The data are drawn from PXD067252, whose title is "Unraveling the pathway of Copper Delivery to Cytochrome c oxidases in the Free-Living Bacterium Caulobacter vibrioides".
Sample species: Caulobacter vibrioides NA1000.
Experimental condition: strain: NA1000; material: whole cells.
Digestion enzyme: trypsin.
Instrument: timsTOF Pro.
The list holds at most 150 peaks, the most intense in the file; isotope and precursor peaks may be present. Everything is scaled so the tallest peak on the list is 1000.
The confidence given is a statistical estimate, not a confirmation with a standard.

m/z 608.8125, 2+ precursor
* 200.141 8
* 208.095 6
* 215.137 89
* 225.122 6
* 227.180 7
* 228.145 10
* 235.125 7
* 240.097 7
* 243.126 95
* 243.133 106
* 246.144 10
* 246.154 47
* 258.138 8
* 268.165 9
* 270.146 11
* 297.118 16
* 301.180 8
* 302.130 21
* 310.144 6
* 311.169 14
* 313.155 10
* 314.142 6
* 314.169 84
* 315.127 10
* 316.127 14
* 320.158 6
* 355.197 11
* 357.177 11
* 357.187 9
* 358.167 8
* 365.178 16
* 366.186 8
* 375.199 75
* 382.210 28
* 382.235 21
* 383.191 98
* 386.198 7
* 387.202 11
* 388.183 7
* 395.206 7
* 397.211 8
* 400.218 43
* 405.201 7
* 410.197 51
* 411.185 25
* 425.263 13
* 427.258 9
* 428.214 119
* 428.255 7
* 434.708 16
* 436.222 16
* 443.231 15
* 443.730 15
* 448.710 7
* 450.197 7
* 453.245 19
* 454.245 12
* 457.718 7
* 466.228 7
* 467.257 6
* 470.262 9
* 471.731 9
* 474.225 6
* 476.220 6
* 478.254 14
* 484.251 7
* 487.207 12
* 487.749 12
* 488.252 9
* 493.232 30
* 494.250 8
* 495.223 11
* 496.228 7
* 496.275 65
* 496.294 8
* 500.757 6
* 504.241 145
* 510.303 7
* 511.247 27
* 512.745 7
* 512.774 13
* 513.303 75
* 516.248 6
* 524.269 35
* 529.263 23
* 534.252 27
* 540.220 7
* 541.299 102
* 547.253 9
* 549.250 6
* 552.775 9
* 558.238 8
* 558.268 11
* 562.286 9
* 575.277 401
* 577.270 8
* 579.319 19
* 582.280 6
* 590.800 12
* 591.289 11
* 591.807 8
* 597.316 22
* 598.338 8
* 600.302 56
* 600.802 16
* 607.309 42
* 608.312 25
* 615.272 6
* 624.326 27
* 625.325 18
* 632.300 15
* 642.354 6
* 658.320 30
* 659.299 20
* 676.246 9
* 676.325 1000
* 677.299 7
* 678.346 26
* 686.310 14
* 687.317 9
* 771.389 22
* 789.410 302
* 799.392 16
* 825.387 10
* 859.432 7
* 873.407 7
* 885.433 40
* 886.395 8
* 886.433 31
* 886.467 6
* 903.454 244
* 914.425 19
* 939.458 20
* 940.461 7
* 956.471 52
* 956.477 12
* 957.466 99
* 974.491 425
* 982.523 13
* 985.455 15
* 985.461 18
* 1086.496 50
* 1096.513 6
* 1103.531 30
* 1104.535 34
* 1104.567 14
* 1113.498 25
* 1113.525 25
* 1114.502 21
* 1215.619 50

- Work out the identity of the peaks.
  [(246.154, "y2"), (375.199, "y3"), (504.241, "y4"), (575.277, "y5"), (676.325, "y6"), (789.410, "y7"), (395.206, "y7++"), (903.454, "y8"), (974.491, "y9"), (487.749, "y9++"), (1103.531, "y10"), (243.133, "b2"), (314.169, "b3"), (428.214, "b4"), (541.299, "b5"), (228.145, "y2-H2O"), (357.187, "y3-H2O"), (658.320, "y6-H2O"), (659.299, "y6-NH3"), (956.477, "y9-H2O"), (957.466, "y9-NH3"), (1086.496, "y10-NH3"), (225.122, "b2-H2O"), (411.185, "b4-NH3"), (524.269, "b5-NH3"), (215.137, "a2"), (400.218, "a4"), (513.303, "a5"), (600.302, "precursor-NH3++"), (488.252, "y9++ isotope"), (600.802, "precursor-NH3++ isotope"), (1104.535, "y10 isotope")]

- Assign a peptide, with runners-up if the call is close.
  LEANLTAEEAR
Match confidence: near certain
Other contenders: none close

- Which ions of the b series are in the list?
  b2, b3, b4 and b5.

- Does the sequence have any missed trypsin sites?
  No, none.

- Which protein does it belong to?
  Peptide methionine sulfoxide reductase MsrB (msrB, B8GY23), residues 25 to 35.